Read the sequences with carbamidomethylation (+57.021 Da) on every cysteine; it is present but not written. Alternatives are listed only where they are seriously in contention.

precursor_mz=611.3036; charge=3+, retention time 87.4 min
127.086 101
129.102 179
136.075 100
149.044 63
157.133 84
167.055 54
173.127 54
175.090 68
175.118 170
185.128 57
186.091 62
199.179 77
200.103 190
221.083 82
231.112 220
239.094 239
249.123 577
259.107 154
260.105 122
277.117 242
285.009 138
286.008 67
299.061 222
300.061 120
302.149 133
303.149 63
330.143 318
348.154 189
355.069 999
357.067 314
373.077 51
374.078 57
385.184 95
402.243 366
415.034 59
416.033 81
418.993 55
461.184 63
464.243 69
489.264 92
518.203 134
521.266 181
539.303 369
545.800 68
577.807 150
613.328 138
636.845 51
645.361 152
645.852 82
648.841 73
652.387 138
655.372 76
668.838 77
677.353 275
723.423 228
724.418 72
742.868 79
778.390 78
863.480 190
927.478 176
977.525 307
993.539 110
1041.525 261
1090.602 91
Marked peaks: 175.118 (y1), 402.243 (y4), 539.303 (y5), 652.387 (y6), 723.423 (y7), 927.478 (y9), 464.243 (y9²⁺), 1041.525 (y10), 521.266 (y10²⁺), 577.807 (y11²⁺), 613.328 (y12²⁺), 648.841 (y13²⁺), 677.353 (y14²⁺), 742.868 (y15²⁺), 778.390 (y16²⁺), 277.117 (b2), 348.154 (b3), 863.480 (y9-CH4SO), 977.525 (y10-CH4SO), 489.264 (y10-CH4SO²⁺), 1090.602 (y11-CH4SO), 668.838 (y14-NH3²⁺), 259.107 (b2-H2O), 330.143 (b3-H2O), 461.184 (b4-H2O), 518.203 (b5-H2O), 249.123 (a2), 157.133 (int(AL-CO)), 185.128 (int(AL)), 200.103 (int(GAA)), 260.105 (int(AMG))
Best hit: EFAMGAALNGM[Oxidation]ALHGGLR
Posterior probability: 0.99
Calculated mass: 1830.8869 Da; Precursor error: +1.1 ppm; Share of listed intensity explained: 56%; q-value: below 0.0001; Protein: Transketolase (BATR1942_06975, A0ABM5LWU4); Position in protein: 411-428; Measured neutral mass: 1830.889 Da

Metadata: Sample species: Bacillus atrophaeus ATCC 9372. The sample: strain: ATCC 9372; material: spores; extract: SDS-PAGE single band, trypsin digest. Protease used: trypsin. The peptides were measured on Q Exactive HF.